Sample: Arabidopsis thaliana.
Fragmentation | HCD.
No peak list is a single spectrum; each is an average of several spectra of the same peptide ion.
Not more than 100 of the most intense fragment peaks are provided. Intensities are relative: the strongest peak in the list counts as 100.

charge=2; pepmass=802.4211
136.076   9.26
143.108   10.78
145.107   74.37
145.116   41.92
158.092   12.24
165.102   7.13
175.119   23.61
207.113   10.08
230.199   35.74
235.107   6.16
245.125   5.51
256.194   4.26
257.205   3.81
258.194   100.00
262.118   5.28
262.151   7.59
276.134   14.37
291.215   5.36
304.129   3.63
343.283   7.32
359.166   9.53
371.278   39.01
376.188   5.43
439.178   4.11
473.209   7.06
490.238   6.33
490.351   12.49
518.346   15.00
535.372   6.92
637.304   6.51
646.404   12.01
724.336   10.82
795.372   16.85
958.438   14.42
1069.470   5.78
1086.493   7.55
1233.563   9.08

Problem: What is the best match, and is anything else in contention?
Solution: (itraq4)-LIFQYASFNNSR
Chance of being right: 99%
Not ruled out: n/a

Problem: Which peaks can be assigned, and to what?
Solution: 136.076 immonium Y; 145.107 tag ion; 158.092 y1-NH3; 175.119 y1; 207.113 internal YA-CO; 230.199 a1; 235.107 internal YA; 245.125 y2-NH3; 258.194 b1; 262.118 internal FN; 262.151 y2; 276.134 internal FQ; 343.283 a2; 359.166 y3-NH3; 371.278 b2; 473.209 y4-NH3; 490.238 y4; 490.351 a3; 518.346 b3; 637.304 y5; 646.404 b4; 724.336 y6; 795.372 y7; 958.438 y8; 1069.470 y9-NH3; 1086.493 y9; 1233.563 y10

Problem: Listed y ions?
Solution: y1, y2, y4, y5, y6, y7, y8, y9 and y10.